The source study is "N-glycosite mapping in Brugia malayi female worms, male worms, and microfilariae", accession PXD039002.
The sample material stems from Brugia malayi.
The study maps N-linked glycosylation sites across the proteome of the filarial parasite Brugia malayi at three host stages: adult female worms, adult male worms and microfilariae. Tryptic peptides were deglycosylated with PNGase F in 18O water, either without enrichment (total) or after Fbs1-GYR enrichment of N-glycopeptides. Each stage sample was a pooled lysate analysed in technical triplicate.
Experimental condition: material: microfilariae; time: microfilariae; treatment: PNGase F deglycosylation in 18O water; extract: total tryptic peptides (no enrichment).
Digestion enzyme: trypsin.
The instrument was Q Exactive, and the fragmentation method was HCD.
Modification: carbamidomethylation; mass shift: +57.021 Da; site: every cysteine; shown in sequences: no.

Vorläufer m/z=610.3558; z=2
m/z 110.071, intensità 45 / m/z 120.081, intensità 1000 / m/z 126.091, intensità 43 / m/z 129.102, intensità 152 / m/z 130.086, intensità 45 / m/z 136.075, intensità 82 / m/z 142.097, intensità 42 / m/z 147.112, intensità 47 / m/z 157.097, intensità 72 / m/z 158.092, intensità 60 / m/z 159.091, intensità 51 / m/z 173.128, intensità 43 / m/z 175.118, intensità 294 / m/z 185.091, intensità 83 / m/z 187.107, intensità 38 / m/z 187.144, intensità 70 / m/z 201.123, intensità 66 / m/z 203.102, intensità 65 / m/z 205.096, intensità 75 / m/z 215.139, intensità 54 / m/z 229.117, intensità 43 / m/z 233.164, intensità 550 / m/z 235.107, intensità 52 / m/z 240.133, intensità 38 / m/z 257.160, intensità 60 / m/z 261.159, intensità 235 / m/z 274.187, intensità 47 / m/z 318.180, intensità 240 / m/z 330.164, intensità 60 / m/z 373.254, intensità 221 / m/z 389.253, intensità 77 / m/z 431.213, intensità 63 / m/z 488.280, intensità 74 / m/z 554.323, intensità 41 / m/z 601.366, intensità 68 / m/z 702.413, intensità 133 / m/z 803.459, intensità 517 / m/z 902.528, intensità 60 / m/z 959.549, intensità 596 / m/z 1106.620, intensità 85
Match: IFGVTTLDVVR [confident, 99%]
Modified residues: none; Molecular formula: C56H94N14O16; Mass error: -0.1 ppm; Intensity explained: 89%; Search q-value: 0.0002; Protein: Malate dehydrogenase (bma-mdh-2, A0A0H5SP26); Species: Brugia malayi; Precursor neutral mass: 1218.697 Da; Residues whose order the peaks leave open: none
Explained peaks: 120.081: F immonium | 129.102: GV-CO internal | 157.097: GV internal | 158.092: y1-NH3 | 173.128: VT-CO internal | 175.118: y1 | 185.091: TT-H2O internal | 187.144: TL-CO internal | 201.123: VT internal | 203.102: TT internal | 205.096: FG internal | 215.139: TL internal | 229.117: LD internal | 233.164: a2 | 257.160: y2-NH3 | 261.159: b2 | 274.187: y2 | 318.180: b3 | 330.164: TLD internal | 373.254: y3 | 431.213: TTLD internal | 488.280: y4 | 601.366: y5 | 702.413: y6 | 803.459: y7 | 902.528: y8 | 959.549: y9 | 1106.620: y10